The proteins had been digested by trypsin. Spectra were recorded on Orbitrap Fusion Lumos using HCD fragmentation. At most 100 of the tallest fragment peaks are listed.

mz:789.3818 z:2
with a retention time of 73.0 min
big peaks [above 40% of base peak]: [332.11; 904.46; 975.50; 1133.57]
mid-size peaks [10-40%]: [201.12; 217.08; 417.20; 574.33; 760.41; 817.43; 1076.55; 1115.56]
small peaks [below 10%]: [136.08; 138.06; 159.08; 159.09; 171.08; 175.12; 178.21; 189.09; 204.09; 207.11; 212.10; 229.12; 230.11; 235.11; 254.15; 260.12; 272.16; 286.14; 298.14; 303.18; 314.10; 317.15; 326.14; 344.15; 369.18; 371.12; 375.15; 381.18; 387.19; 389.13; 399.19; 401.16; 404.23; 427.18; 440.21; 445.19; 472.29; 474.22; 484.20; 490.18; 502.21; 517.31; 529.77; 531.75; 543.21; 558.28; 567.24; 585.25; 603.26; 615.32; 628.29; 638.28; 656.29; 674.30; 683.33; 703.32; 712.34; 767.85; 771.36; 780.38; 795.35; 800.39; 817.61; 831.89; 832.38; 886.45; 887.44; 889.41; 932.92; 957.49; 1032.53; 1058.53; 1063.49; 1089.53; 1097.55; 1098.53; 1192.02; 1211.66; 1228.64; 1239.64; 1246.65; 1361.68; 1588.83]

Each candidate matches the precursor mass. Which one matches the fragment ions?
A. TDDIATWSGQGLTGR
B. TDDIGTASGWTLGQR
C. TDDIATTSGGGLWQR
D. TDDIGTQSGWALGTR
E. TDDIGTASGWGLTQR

E, TDDIGTASGWGLTQR.

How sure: secure
Marked peaks:
  1133.57 y11
  332.11 b3
  904.46 y8
  975.50 y9
  817.43 y7
  1076.55 y10
  574.33 y5
  1115.56 y11-18
  217.08 b2
  760.41 y6
  417.20 a4
  201.12 internal-DI-28
  404.23 y3
  1246.65 y12
  175.12 y1
  314.10 b3-18
  1361.68 y13
  656.29 b7-18
  189.09 a2
  517.31 y4
  484.20 b5-18
  303.18 y2
  585.25 b6-18
  260.12 internal-TAS
  502.21 b5
  445.19 b4
  212.10 internal-TQ-18
  229.12 internal-DI
  603.26 b6
  558.28 y11-18^2
  1228.64 y12-18
  159.08 internal-GT
  957.49 y9-18
  887.44 y8-17
  674.30 b7
  529.77 y10-18^2
  1058.53 y10-18
  427.18 b4-18
  159.09 imm. W
  254.15 internal-IGT-18
  474.22 a5
  344.15 internal-DDI
  615.32 y12-17^2
  317.15 internal-GTAS
  230.11 internal-TQ
  780.38 precursor-18^2
  272.16 internal-IGT
  886.45 y8-18